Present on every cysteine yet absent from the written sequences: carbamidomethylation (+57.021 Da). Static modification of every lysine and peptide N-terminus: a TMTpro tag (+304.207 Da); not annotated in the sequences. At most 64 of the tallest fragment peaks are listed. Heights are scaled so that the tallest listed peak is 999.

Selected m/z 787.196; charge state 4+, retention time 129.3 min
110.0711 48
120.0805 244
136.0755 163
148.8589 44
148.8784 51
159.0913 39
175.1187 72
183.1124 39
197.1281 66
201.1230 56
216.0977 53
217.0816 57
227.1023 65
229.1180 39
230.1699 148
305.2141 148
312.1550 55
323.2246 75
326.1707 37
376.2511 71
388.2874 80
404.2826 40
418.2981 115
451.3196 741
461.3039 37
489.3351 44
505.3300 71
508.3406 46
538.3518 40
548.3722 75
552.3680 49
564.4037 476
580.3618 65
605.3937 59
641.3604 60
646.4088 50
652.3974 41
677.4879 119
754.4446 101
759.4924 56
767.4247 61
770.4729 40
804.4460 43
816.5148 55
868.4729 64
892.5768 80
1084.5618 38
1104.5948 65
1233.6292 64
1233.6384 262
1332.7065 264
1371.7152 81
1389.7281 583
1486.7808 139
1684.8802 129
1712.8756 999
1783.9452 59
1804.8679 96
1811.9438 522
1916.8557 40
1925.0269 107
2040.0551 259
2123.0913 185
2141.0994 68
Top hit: ATGRDEGLEVGPPEVLDTLSQLLK - 99%
Mods: only the fixed ones
Molecular formula: C126[13C]14H235N31[15N]4O45
Share of listed intensity explained: 69%
Bond coverage: 15 of 23
Species: Mus musculus
Residues the ladder does not order: T2-L8, P13-E14, S20-Q21
Peak labels: b14 1712.88; y1 451.32; b11 1389.73; b15 1811.94; y2 564.40; b10 1332.71; b9 1233.64; b17 2040.06; b18-18 2123.09; whole tag 305.21; b12 1486.78; a14 1684.88; y3 677.49; b16 1925.03; b11-18 1371.72; y5 892.58; b1 376.25; b18 2141.10; b8 1104.59; int PE 227.10; a15 1783.95; int DT 217.08; int LS 201.12; int SQ 216.10; int EV 229.12; int LS-18 183.11; int PEV 326.17

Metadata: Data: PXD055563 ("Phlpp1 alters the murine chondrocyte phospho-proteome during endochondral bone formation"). The biological material was derived from Mus musculus. The sample: material: chondrocytes; extract: total protein (unenriched); fraction: 08. Cleavage enzyme: trypsin. Tandem mass spectra were obtained on Orbitrap Fusion Lumos.